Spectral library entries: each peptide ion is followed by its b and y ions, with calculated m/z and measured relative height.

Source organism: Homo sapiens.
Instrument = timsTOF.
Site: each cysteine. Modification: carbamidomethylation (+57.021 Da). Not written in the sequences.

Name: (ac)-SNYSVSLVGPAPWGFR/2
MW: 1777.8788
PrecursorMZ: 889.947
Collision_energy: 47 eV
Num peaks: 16
379.209 28 y3
407.156 71 b3
494.188 39 b4
565.288 30 y4
593.257 53 b5
662.341 25 y5
680.289 57 b6
733.378 33 y6
830.431 100 y7
887.452 92 y8
892.441 22 b8
986.521 45 y9
1099.605 14 y10
1186.637 49 y11
1285.705 31 y12
1372.737 24 y13

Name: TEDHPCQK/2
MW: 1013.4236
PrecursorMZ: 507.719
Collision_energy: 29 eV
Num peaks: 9
346.124 66 b3
435.202 100 y3
483.183 32 b4
532.255 77 y4
580.236 83 b5
669.314 74 y5
740.267 68 b6
784.341 96 y6
868.325 61 b7

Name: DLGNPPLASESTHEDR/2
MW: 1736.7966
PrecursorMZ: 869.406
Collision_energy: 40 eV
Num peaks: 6
497.235 43 b5
707.372 28 b7
778.409 43 b8
960.402 12 y8
1031.439 88 y9
1338.628 100 y12

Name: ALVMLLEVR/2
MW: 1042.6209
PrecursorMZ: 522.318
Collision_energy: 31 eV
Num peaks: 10
274.187 12 y2
284.197 20 b3
403.230 23 y3
415.237 20 b4
516.314 51 y4
629.398 52 y5
641.405 30 b6
760.439 75 y6
859.507 100 y7
972.591 19 y8